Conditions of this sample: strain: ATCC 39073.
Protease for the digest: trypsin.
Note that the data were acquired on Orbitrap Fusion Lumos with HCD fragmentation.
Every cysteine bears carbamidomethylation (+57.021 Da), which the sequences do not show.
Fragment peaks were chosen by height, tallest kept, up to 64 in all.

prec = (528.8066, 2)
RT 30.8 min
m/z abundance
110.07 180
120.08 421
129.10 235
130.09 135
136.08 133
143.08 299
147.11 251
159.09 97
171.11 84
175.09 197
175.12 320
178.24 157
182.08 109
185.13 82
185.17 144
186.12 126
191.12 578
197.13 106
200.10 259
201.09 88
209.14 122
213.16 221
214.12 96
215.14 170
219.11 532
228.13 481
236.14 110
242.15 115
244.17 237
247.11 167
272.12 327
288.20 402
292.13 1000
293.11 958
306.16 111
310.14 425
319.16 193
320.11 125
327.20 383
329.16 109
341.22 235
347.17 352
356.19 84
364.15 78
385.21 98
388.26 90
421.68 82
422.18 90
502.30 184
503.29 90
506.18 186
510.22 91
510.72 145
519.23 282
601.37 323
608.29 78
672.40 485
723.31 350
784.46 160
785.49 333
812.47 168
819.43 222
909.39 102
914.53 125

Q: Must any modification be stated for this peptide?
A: Modifications to report: none.

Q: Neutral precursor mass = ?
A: Result 1055.599 Da; calc: (m/z − 1.00728) × 2.

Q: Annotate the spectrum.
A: 129.10 y1-H2O+; 130.09 y1-NH3+; 143.08 b2+; 147.11 y1+; 272.12 b3+; 385.21 b4+; 388.26 y4+; 502.30 y5+; 601.37 y6+; 672.40 y7+; 785.49 y8+; 914.53 y9+

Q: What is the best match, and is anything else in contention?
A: AAELAVNAAVK (0.99)

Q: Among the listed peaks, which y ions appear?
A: y1, y4, y5, y6, y7, y8 and y9.

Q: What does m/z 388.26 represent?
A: At m/z 388.26 the ion is y4+, which denotes the last 4 residues (AAVK), charge 1+.

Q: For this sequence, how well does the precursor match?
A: Against the calculated m/z of 528.8060, the error is +1.1 ppm.

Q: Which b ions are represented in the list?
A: b2, b3 and b4.